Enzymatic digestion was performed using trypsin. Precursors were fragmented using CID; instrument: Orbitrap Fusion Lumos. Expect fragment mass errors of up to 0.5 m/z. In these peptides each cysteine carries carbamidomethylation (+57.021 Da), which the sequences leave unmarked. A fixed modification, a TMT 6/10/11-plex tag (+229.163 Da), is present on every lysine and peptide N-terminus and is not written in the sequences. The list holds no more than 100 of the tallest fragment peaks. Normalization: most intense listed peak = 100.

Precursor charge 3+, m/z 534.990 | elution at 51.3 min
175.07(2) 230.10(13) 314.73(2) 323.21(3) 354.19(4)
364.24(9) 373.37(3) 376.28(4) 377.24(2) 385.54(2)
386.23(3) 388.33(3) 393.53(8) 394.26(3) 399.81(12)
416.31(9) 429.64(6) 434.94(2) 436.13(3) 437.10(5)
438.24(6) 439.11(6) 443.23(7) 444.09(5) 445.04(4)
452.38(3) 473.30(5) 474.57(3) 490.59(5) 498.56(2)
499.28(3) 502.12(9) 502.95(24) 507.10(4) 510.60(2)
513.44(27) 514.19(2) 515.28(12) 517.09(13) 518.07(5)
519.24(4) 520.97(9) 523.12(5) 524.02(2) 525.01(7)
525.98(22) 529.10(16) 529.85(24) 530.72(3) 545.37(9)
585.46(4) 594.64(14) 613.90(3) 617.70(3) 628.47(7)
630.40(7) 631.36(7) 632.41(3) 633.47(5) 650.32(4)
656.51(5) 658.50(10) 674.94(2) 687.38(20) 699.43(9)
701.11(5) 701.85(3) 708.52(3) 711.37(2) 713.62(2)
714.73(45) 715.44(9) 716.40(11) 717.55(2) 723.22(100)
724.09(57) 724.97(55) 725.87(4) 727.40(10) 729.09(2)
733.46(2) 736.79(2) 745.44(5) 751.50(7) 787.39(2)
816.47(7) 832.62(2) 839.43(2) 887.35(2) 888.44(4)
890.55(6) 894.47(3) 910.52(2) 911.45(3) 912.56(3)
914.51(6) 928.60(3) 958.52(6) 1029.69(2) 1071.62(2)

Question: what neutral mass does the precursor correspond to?
Computed: 1601.948 Da. Method: (m/z − 1.00728) × 3.

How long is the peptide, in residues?
The peptide is 11 residues long.

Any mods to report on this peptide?
No reportable modification.

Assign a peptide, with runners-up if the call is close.
GEELSAAAIKR (0.99)

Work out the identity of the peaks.
716.40 is y4, 529.85 is y8++, 594.64 is y9++ +E, 416.31 is b2 +GE, 545.37 is b3 +E, 658.50 is b4 +L, 745.44 is b5 +S, 816.47 is b6 +A, 958.52 is b8 +AA, 1071.62 is b9 +I, 714.73 is b10++ +K, 515.28 is y2-NH3, 699.43 is y4-NH3, 520.97 is y8-H2O++, 727.40 is b5-H2O, 364.24 is b5-H2O++, 399.81 is b6-H2O++, 388.33 is a2, 529.10 is p-H2O+++, 717.55 is y4 iso1

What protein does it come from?
Low density lipoprotein receptor adapter protein 1 (LDLRAP1, Q5SW96), residues 63 to 73.

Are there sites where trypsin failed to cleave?
1, located after K10.

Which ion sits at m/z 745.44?
The m/z 745.44 peak is b5, meaning the first 5 residues (GEELS), charge 1+.

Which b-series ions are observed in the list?
b2, b3, b4, b5, b6, b8, b9 and b10.